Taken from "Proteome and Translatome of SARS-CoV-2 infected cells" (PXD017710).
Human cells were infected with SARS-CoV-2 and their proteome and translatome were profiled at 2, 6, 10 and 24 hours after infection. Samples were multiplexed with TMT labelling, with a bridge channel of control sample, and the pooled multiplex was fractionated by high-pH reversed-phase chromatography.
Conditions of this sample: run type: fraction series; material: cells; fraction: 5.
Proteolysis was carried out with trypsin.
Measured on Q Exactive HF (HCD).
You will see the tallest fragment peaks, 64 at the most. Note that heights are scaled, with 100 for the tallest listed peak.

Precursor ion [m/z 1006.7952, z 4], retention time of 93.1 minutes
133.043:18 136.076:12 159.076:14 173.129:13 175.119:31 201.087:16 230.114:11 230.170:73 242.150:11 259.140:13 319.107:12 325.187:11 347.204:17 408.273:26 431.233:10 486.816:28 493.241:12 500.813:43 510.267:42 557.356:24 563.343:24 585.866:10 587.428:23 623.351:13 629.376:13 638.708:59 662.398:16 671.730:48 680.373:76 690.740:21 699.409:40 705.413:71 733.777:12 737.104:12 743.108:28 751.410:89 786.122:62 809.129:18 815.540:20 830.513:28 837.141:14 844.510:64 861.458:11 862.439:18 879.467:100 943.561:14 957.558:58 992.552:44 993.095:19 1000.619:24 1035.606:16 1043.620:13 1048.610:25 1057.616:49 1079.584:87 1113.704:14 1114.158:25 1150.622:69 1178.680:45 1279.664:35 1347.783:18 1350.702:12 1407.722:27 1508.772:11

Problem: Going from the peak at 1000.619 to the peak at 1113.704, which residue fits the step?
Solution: It works out to 113.085, which fits leucine or isoleucine (L/I) (residue mass 113.084).

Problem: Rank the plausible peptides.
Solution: [TMT6plex]-K[TMT6plex]VEGQLGC[Carbamidomethyl]K[TMT6plex]PEVTIEC[Carbamidomethyl]TGAEASIQAGIYATR 0.99

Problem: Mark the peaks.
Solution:
879.467  y8
751.410  y7
1079.584  y10
680.373  y6
230.170  cleaved tag
705.413  b13 3+
1150.622  y11
844.510  b9 2+
786.122  b15 3+
638.708  b11 3+
957.558  b11 2+
1057.616  b13 2+
671.730  b12 3+
1178.680  b15 2+
992.552  y9
500.813  b5 2+
510.267  y4
1279.664  y12
175.119  y1
743.108  b14 3+
1407.722  y14
408.273  b3 2+
1048.610  b13-H2O 2+
1114.158  b14 2+
1000.619  b5
557.356  b6 2+
563.343  b9 3+
587.428  b1
815.540  b3
133.043  immonium C(cam)
862.439  y8-NH3
347.204  y3
201.087  internal AE
1113.704  b6
159.076  internal TG
259.140  y2-NH3
623.351  y5
1350.702  y13
136.076  immonium Y
493.241  y4-NH3
319.107  internal C[Carbamidomethyl]TG
242.150  internal QL
1508.772  y15
230.114  internal TGA
861.458  y8-H2O
585.866  b7 2+
431.233  y8-H2O 2+

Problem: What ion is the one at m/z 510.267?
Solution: m/z 510.267 is labelled y4, which refers to the last 4 residues (YATR), charge 1+.

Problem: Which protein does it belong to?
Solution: Sorbitol dehydrogenase (SORD, Q00796), residues 235 to 265.

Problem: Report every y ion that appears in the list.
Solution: y1, y3, y4, y5, y6, y7, y8, y9, y10, y11, y12, y13, y14 and y15.